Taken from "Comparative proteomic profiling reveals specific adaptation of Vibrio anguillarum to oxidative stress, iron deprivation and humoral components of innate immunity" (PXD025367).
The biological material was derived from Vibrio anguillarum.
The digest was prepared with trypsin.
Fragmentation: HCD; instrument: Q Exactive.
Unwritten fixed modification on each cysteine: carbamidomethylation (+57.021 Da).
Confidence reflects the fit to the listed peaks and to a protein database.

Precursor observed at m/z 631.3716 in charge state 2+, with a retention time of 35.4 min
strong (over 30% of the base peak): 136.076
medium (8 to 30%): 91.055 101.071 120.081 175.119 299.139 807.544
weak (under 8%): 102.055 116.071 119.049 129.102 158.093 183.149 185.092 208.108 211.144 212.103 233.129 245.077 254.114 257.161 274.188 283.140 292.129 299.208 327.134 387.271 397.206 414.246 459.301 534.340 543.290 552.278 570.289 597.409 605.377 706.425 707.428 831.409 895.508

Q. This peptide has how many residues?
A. 10 residues long.

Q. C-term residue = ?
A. R, that is, arginine.

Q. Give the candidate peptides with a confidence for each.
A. YYQPIPLVLR [0.95]

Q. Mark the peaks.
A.
imm(Q) 101.071
imm(Y) 136.076
y(1)-NH3 158.093
y(1) 175.119
internal PI-CO 183.149
internal PI 211.144
internal YQ 292.129
a(2) 299.139
y(5)^2 299.208
b(2) 327.134
y(3) 387.271
y(5) 597.409
y(7) 807.544